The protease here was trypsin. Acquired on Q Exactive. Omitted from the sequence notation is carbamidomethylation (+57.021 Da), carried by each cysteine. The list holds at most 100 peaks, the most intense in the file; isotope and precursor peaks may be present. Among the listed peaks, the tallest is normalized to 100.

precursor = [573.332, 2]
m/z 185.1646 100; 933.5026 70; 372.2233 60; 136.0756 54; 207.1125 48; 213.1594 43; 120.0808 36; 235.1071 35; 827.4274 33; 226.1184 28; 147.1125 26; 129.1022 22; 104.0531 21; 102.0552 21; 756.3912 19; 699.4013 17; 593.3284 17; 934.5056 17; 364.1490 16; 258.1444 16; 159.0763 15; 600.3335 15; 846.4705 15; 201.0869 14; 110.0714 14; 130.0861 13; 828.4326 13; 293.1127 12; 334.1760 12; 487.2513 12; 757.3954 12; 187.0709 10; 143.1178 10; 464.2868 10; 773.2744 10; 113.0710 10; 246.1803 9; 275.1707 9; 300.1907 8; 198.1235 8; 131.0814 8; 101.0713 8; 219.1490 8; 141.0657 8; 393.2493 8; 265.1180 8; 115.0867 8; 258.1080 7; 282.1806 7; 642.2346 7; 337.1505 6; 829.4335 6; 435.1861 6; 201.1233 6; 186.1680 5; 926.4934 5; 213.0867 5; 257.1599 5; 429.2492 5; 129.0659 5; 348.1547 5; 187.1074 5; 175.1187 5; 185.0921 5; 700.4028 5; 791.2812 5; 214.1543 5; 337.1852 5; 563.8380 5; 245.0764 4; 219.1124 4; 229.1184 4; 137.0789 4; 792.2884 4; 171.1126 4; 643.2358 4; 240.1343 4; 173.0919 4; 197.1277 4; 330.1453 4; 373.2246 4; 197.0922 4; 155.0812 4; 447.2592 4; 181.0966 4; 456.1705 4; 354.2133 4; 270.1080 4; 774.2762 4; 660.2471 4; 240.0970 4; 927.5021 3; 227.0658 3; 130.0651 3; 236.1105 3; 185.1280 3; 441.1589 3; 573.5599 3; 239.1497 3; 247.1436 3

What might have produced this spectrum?
LVSFVIDPQK
ID confidence: firm, 99%
Alternatives: -

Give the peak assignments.
185.1646 = a2, 933.5026 = y8, 372.2233 = y3, 213.1594 = b2, 120.0808 = immonium F, 147.1125 = y1, 129.1022 = y1-H2O, 699.4013 = y6, 934.5056 = y8 iso1, 258.1444 = y2-NH3, 600.3335 = y5, 846.4705 = y7, 130.0861 = y1-NH3, 334.1760 = int. VSF, 487.2513 = y4, 275.1707 = y2, 300.1907 = b3, 101.0713 = immonium Q, 282.1806 = b3-H2O, 186.1680 = a2 iso1, 257.1599 = y2-H2O, 429.2492 = b4-H2O, 700.4028 = y6 iso1, 373.2246 = y3 iso1, 447.2592 = b4, 354.2133 = y3-H2O
Likely also present: GTEDAEGMVAYEAFVK/3 at m/z 572.93, with 159.0763 = b2, 246.1803 = y2, 393.2493 = y3, 464.2868 = y4, 593.3284 = y5, 660.2471 = b7, 756.3912 = y6, 791.2812 = b8, 827.4274 = y7, 926.4934 = y8